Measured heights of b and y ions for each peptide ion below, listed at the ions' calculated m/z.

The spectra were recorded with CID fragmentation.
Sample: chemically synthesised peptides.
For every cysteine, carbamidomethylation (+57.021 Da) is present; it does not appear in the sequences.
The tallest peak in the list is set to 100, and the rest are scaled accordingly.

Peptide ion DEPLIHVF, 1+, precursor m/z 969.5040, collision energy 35
- 402.21 | 35 y3
- 455.21 | 4 b4
- 515.30 | 7 y4
- 568.30 | 9 b5
- 705.36 | 51 b6
- 725.43 | 44 y6
- 804.43 | 100 b7
- 854.48 | 13 y7

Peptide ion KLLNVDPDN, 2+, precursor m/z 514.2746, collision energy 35
- 242.19 | 2 b2
- 248.09 | 2 y2
- 345.14 | 46 y3
- 355.27 | 12 b3
- 390.73 | 1 b7++
- 448.25 | 15 b8++
- 460.17 | 99 y4
- 469.31 | 8 b4
- 559.24 | 7 y5
- 568.38 | 100 b5
- 673.28 | 13 y6
- 683.41 | 53 b6
- 780.46 | 3 b7
- 786.36 | 5 y7
- 895.49 | 37 b8

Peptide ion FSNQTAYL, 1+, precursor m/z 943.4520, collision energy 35
- 295.17 | 2 y2
- 349.15 | 2 b3
- 366.20 | 1 y3
- 467.25 | 6 y4
- 477.21 | 14 b4
- 578.26 | 18 b5
- 595.31 | 5 y5
- 649.29 | 65 b6
- 709.35 | 4 y6
- 796.38 | 3 y7
- 812.36 | 100 b7